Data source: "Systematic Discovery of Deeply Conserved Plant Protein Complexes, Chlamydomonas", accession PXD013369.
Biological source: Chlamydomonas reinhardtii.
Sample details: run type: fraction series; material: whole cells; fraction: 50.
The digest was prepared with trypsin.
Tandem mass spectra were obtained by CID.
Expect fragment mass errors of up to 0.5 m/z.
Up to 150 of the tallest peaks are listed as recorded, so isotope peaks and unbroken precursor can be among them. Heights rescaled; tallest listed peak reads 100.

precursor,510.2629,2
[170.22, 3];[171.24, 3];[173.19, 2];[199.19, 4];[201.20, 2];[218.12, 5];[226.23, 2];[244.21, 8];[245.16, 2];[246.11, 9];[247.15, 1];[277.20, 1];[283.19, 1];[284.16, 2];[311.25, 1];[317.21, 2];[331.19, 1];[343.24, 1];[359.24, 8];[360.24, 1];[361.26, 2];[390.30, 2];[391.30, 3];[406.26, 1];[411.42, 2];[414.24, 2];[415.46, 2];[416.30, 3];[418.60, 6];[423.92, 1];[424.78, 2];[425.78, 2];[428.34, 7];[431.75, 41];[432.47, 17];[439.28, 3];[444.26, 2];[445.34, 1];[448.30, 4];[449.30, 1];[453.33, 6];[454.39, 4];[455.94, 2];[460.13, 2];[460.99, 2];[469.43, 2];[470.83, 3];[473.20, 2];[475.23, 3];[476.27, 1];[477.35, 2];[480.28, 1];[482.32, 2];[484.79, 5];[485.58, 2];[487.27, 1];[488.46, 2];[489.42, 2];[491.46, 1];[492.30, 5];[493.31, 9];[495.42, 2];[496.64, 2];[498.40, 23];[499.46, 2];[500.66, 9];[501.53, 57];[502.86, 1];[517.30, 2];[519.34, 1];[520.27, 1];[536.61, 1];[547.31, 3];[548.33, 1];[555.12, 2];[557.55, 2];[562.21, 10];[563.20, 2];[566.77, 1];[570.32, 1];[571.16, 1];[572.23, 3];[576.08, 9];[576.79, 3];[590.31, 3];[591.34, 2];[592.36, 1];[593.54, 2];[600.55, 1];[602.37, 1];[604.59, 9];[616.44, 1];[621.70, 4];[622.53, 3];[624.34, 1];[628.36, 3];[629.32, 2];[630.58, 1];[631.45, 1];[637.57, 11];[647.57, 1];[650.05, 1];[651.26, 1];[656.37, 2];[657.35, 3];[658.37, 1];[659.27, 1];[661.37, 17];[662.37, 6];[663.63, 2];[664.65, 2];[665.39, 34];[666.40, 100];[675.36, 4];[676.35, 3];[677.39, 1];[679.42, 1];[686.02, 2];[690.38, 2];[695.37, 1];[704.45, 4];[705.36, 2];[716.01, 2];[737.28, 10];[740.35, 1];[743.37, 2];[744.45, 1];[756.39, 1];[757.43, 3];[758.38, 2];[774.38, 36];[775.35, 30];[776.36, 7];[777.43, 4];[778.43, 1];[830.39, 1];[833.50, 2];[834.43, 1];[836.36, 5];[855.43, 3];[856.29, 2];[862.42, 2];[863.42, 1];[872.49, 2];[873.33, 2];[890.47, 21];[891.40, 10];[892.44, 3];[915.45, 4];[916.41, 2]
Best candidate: NMLNVSDVK
ID confidence: confident
Other candidates: none found
Modifications: none; Molecular formula: C42H74N12O15S; Share of listed intensity explained: 21%; Taxon: Chlamydomonas reinhardtii; Neutral mass: 1018.511 Da; Order taken from the database: N1-L3, S6-K9
Peak assignments:
y4: 448.30
y5: 547.31
y6: 661.37
b3: 359.24
b5: 572.23
b8-H2O: 855.43
a2: 218.12
b2 or y2: 246.11
y7 or b7: 774.38
p-H2O++: 501.53
b3 isotope: 360.24
y4 isotope: 449.30
y5 isotope: 548.33
y6 isotope: 662.37
b8-H2O isotope: 856.29